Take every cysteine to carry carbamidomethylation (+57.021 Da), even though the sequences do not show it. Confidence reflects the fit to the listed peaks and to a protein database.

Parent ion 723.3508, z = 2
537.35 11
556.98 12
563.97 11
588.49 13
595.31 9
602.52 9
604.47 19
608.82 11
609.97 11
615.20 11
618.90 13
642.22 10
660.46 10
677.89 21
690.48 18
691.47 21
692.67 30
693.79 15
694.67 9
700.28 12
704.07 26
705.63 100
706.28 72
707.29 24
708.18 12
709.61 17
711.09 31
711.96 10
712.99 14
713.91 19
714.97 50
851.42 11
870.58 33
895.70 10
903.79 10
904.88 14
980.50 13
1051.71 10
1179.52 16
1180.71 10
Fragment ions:
- b5, 537.35
- y7, 705.63
- y10, 980.50
- y11, 1051.71
- y12, 1179.52
- y12 M+1, 1180.71
Likeliest peptide: HEQAAGFMAATVGR - 90%
Formula: C61H96N20O19S | Precursor mass error: -0.7 ppm | Explained intensity: 20% | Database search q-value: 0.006 | From protein: NADP-dependent glyceraldehyde-3-phosphate dehydrogenase (KP509_04G012500, A0A8T2UXD0) | Protein's organism: Ceratopteris richardii | Observed mass: 1444.687 Da | Order not fixed by the main ion series: H1-E2, G6-F7, M8-R14

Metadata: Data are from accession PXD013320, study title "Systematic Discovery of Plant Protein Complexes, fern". Organism: Ceratopteris richardii. Frozen fronds powdered, extracted in Tris/NaCl/NP40 buffer, fractionated by SEC (BioSep SEC-s4000), SP3 bead digestion with trypsin, C18 desalting, Orbitrap Fusion data-dependent CID, 75 min gradient. Experimental condition: run type: fraction series; material: frond extract; extract: native extract, size exclusion chromatography. Digestion was done with trypsin. Instrument of acquisition: Orbitrap Fusion. Fragment masses are of low resolution, good to about 0.5 m/z.